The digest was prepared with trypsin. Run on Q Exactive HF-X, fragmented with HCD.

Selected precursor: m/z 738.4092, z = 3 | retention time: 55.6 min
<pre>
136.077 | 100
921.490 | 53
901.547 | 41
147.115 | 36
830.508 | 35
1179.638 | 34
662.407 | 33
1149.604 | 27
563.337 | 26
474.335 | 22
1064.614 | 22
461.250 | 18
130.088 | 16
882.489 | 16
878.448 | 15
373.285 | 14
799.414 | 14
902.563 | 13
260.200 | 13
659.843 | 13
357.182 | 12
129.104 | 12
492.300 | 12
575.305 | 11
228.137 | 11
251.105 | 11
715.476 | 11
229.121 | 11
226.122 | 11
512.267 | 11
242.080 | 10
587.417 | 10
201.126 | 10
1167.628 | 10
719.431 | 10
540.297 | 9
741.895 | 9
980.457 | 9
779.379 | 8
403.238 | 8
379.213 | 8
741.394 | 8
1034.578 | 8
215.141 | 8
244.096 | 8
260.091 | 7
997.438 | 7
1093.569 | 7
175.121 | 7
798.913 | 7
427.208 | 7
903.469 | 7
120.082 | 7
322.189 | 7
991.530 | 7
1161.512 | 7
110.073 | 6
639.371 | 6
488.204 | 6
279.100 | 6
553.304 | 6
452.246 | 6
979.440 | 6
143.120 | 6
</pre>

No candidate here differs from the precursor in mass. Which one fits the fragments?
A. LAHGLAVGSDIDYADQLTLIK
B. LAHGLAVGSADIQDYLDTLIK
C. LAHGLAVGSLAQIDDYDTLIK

Answer: A
Count the b and y ions that match: 21 for A, 11 for B and 10 for C.

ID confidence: near certain, 99%
Peaks accounted for: 110.073 imm(H) | 129.104 y1-H2O | 130.088 y1-NH3 | 136.077 imm(Y) | 147.115 y1 | 201.126 internal-DI-CO | 215.141 internal-LT | 228.137 internal-AVG | 229.121 internal-DI | 242.080 internal-GSD-H2O | 244.096 internal-DQ | 251.105 internal-DY-CO | 260.091 internal-GSD | 260.200 y2 | 279.100 internal-DY | 322.189 b3 | 357.182 internal-DQL | 373.285 y3 | 379.213 b4 | 452.246 b10-H2O(2+) | 461.250 b10(2+) | 474.335 y4 | 492.300 b5 | 563.337 b6 | 575.305 b12(2+) | 587.417 y5 | 662.407 b7 | 715.476 y6 | 719.431 b8 | 830.508 y7 | 901.547 y8 | 921.490 b10 | 1034.578 b11 | 1064.614 y9 | 1149.604 b12 | 1179.638 y10
Probably co-isolated: LGEHNIDVLEGNEQFINAAK, charge 3, m/z 737.72; its peaks: 403.238 y4 | 779.379 b7 | 878.448 b8 | 991.530 b9